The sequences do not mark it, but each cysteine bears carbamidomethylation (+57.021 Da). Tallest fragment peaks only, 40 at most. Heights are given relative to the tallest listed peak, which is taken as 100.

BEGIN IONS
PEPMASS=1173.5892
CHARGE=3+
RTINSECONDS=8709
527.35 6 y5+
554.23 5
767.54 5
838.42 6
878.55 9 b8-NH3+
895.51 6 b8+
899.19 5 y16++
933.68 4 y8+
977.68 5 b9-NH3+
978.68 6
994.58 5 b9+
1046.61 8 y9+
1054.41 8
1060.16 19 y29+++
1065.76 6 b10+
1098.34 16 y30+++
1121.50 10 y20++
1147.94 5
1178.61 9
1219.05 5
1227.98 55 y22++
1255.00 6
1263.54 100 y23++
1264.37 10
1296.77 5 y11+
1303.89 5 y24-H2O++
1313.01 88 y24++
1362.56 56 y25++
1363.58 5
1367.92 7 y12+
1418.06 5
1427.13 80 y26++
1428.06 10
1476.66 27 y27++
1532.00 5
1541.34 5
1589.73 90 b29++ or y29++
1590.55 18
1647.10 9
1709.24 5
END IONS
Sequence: LNNPEVEVVAVNDLTDANMLAHLLQYDSVHGK [fairly confident, 90%]
Elemental formula: C153H244N42O51S | Calculated mass: 3517.7511 Da | Mass error: -1.5 ppm | Explained intensity: 83% | Cleavages seen: 15 of 31 | From protein: Glyceraldehyde-3-phosphate dehydrogenase 1 (gapA, P09124) | Location: 22-53 | Organism: Bacillus subtilis | Observed mass: 3517.746 Da | Specificity: one end was not made by the enzyme

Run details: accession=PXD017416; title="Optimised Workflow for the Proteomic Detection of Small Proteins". Species: Bacillus subtilis subsp. subtilis str. 168. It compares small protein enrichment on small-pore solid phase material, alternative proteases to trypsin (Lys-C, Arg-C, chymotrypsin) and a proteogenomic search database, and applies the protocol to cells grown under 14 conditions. Sample conditions: strain: 168 trp+; material: cells; extract: trypsin digest; method: LTQ Orbitrap Elite, CID. The digestion used trypsin. The technique used to fragment the peptides was CID. The fragment scans are low resolution (about ±0.5 m/z).